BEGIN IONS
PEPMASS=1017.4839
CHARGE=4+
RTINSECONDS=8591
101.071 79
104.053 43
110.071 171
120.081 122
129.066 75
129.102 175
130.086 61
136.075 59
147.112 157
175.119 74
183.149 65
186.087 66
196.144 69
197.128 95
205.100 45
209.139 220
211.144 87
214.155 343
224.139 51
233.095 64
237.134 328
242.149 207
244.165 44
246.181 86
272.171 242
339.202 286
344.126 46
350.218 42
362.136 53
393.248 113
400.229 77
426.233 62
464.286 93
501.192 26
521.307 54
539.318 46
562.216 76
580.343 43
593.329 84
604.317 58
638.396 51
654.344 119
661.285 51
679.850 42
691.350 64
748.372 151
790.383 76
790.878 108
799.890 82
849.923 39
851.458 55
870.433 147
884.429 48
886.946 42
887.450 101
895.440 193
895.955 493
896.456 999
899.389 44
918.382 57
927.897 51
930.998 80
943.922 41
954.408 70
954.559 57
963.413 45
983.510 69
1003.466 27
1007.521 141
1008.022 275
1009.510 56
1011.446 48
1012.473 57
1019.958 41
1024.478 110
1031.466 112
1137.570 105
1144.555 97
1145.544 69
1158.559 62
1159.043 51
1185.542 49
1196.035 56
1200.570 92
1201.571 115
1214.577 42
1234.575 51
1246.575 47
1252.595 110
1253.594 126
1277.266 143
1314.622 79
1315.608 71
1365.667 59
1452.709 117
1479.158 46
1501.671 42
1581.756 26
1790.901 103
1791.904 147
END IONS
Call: HVLATLGERLTEDEVEKLMAGQEDSN(+0.98)GC(+57.02)INYEAFVK (70%) or HVLATLGERLTEDEVEKLMAGQ(+0.98)EDSNGC(+57.02)INYEAFVK (10%) or HVLATLGERLTEDEVEKLMAGQEDSNGC(+57.02)INYEAFVK selected as M+1 (10%)
Protein's organism: Homo sapiens
Interpreted peaks, taking the likeliest candidate: Imm-Q = 101.071 | Imm-M = 104.053 | Imm-H = 110.071 | Imm-F = 120.081 | y1-H2O = 129.102 | y1-NH3 = 130.086 | Imm-Y = 136.075 | y1 = 147.112 | y3 2+ = 197.128 | a2 = 209.139 | b2 = 237.134 | y2 = 246.181 | b3 = 350.218 | y3 = 393.248 | y4 = 464.286 | y5 = 593.329 | y7 = 870.433 | y8 = 983.510 | y10 = 1200.570 | y10 isotope = 1201.571 | y11 = 1315.608

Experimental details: The sample material stems from Homo sapiens. Recorded for this sample: method: strong cation exchange fractionation; extract: strong cation exchange peptide fraction; fraction: SCX fraction X. Cleavage enzyme: trypsin. Acquired with HCD fragmentation.